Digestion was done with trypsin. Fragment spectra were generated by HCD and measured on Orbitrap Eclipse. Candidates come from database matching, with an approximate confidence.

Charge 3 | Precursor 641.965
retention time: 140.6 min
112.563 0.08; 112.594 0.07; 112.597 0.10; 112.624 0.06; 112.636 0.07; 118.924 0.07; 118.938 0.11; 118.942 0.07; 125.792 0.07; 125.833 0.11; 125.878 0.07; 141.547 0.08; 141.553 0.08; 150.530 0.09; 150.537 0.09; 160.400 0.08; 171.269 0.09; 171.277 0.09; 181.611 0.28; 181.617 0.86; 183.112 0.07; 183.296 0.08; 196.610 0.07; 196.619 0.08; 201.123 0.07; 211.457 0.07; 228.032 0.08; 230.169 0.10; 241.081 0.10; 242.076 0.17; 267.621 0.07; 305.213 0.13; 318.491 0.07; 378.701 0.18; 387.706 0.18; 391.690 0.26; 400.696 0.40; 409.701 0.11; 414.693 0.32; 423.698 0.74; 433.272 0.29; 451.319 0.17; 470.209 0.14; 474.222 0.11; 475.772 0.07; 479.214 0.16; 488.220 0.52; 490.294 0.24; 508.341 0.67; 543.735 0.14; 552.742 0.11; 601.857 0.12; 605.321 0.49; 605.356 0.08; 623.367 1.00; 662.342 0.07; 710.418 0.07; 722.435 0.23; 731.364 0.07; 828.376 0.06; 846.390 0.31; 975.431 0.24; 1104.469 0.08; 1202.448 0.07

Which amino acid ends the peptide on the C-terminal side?
Lysine, written K.

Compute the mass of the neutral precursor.
1922.873 Da, from (m/z − 1.00728) × 3.

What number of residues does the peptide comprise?
13 residues long.

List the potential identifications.
1. (+304.21)-GAGDGS(+79.97)DEEVDGK(+304.21) [99%]

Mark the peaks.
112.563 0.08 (unassigned); 112.594 0.07 (unassigned); 112.597 0.10 (unassigned); 112.624 0.06 (unassigned); 112.636 0.07 (unassigned); 118.924 0.07 (unassigned); 118.938 0.11 (unassigned); 118.942 0.07 (unassigned); 125.792 0.07 (unassigned); 125.833 0.11 (unassigned); 125.878 0.07 (unassigned); 141.547 0.08 (unassigned); 141.553 0.08 (unassigned); 150.530 0.09 (unassigned); 150.537 0.09 (unassigned); 160.400 0.08 (unassigned); 171.269 0.09 (unassigned); 171.277 0.09 (unassigned); 181.611 0.28 (unassigned); 181.617 0.86 (unassigned); 183.112 0.07 (unassigned); 183.296 0.08 (unassigned); 196.610 0.07 (unassigned); 196.619 0.08 (unassigned); 201.123 0.07 (unassigned); 211.457 0.07 (unassigned); 228.032 0.08 (unassigned); 230.169 0.10 (unassigned); 241.081 0.10 (unassigned); 242.076 0.17 (unassigned); 267.621 0.07 (unassigned); 305.213 0.13 (intact tag); 318.491 0.07 (unassigned); 378.701 0.18 (unassigned); 387.706 0.18 (unassigned); 391.690 0.26 (unassigned); 400.696 0.40 (unassigned); 409.701 0.11 (unassigned); 414.693 0.32 (unassigned); 423.698 0.74 (unassigned); 433.272 0.29 (b(2)); 451.319 0.17 (y(1)); 470.209 0.14 (unassigned); 474.222 0.11 (unassigned); 475.772 0.07 (unassigned); 479.214 0.16 (unassigned); 488.220 0.52 (unassigned); 490.294 0.24 (b(3)); 508.341 0.67 (y(2)); 543.735 0.14 (unassigned); 552.742 0.11 (unassigned); 601.857 0.12 (unassigned); 605.321 0.49 (b(4)); 605.356 0.08 (y(3)-H2O); 623.367 1.00 (y(3)); 662.342 0.07 (b(5)); 710.418 0.07 (unassigned); 722.435 0.23 (y(4)); 731.364 0.07 (b(6)-H3PO4); 828.376 0.06 (unassigned); 846.390 0.31 (b(7)-H3PO4); 975.431 0.24 (b(8)-H3PO4); 1104.469 0.08 (b(9)-H3PO4); 1202.448 0.07 (b(9))

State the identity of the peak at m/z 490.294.
The m/z 490.294 peak is b(3), meaning the first 3 residues (GAG), charge 1+.

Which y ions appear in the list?
y1, y2, y3 and y4.

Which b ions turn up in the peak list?
b2, b3, b4, b5 and b9.

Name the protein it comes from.
Myosin-9 (MYH9, P35579), residues 1938 to 1950.